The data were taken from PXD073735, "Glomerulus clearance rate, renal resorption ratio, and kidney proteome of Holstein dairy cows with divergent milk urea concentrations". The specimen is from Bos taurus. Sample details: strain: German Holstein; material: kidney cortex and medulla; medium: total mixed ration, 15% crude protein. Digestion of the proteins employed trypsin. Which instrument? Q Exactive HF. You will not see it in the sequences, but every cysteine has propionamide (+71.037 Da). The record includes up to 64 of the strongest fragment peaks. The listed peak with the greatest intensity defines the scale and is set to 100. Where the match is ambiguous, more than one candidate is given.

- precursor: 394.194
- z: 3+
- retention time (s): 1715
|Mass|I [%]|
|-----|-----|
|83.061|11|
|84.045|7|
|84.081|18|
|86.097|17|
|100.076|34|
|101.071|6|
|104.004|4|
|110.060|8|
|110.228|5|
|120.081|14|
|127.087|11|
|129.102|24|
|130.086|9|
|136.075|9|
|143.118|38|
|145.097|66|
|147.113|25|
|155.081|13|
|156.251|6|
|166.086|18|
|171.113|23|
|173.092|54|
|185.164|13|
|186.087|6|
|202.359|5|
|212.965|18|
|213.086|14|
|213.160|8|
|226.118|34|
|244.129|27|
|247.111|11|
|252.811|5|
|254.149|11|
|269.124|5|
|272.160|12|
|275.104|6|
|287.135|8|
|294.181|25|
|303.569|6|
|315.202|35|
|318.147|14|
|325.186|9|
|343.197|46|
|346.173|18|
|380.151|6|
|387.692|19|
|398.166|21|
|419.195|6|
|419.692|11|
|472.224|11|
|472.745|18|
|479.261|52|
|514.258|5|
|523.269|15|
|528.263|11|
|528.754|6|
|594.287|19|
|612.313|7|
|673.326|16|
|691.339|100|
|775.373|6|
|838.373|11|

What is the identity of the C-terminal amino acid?
It is lysine (K).

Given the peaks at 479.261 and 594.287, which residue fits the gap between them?
Subtraction gives 115.026, which matches the residue mass of aspartate (D) (115.027).

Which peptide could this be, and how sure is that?
ATAVM[Oxidation]PDGQFK (prob. 99%)

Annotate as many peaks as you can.
y6 691.339
a2 145.097
b2 173.092
y4 479.261
b4 343.197
internal AV-CO 143.118
a4 315.202
b3-H2O 226.118
b3 244.129
y2 294.181
y1 147.113
y1-H2O 129.102
internal AV 171.113
internal PDGQ 398.166
y7-CH4SO^2 387.692
y5 594.287
y6^2 346.173
imm K-NH3 84.081
y6-H2O 673.326
imm F 120.081
internal AVM[Oxidation] 318.147
internal PD 213.086
b2-H2O 155.081
internal TAV 272.160
y7^2 419.692
y7 838.373
b5-H2O 472.224
internal VM[Oxidation] 247.111
internal TAV-H2O 254.149
b4-H2O 325.186
y1-NH3 130.086
imm Q-NH3 84.045
internal TAVM[Oxidation] 419.195
imm Q 101.071
internal GQ 186.087

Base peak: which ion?
The peak at m/z 691.339 comes from y6, that is, the last 6 residues (PDGQFK), charge 1+.